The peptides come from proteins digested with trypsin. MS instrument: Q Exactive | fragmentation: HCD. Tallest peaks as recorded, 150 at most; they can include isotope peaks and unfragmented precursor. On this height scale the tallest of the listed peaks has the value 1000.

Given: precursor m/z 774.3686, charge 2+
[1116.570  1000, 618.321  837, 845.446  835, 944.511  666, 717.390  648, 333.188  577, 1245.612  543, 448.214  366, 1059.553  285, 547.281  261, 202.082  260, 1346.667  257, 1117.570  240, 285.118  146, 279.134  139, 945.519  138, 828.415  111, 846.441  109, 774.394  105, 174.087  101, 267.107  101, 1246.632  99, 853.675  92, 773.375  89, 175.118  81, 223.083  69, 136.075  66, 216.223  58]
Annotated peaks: 175.12 -> y1, 333.19 -> y3, 448.21 -> y4, 547.28 -> y5, 618.32 -> y6, 717.39 -> y7, 845.45 -> y8, 944.51 -> y9, 1059.55 -> y10, 1116.57 -> y11, 1245.61 -> y12, 1346.67 -> y13, 202.08 -> b2, 828.42 -> y8-NH3, 285.12 -> b3-H2O, 174.09 -> a2, 846.44 -> y8 M+1, 945.52 -> y9 M+1, 1117.57 -> y11 M+1
Top hit: NSTEGDVQVAVDGTR
Reliability: 0.99
Elemental formula: C61H102N20O27
Error: +0.2 ppm
Matched intensity: 90%
Backbone bonds with an ion: 12 of 14
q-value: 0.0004
Residues whose order the peaks leave open: N1-S2, G13-T14